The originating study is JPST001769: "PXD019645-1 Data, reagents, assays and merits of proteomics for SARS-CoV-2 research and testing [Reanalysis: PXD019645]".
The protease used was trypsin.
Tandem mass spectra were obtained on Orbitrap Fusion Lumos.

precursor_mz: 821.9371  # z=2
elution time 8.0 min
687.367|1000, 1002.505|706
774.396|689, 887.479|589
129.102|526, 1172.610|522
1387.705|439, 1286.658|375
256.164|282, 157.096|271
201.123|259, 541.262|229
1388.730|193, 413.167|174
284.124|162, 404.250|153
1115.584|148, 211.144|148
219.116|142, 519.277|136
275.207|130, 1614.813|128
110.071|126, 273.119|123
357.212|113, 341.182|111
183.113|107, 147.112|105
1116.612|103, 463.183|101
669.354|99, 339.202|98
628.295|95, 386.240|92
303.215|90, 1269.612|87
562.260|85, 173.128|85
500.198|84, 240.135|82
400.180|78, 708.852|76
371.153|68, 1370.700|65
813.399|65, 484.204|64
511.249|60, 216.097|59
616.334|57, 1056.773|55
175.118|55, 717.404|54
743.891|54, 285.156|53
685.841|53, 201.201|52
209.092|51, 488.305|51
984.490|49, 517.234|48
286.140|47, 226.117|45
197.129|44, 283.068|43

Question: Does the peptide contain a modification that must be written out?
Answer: None to report.

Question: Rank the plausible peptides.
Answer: GVVTNGLDLSPADEKK, almost certain

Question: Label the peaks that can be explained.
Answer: 129.102 a2 | 147.112 y1 | 157.096 b2 | 173.128 int. VT-CO | 183.113 int. VT-H2O | 201.123 int. VT | 216.097 int. TN | 256.164 b3 | 273.119 int. TNG | 275.207 y2 | 284.124 int. PAD | 285.156 int. NGL | 286.140 int. GLD | 339.202 b4-H2O | 357.212 b4 | 371.153 int. SPAD | 386.240 y3-H2O | 400.180 int. NGLD | 404.250 y3 | 413.167 int. PADE | 511.249 b6-NH3 | 519.277 y4 | 541.262 int. PADEK | 669.354 y6-H2O | 685.841 y13-NH3(2+) | 687.367 y6 | 743.891 y14(2+) | 774.396 y7 | 887.479 y8 | 984.490 y9-H2O | 1002.505 y9 | 1115.584 y10 | 1172.610 y11 | 1286.658 y12 | 1387.705 y13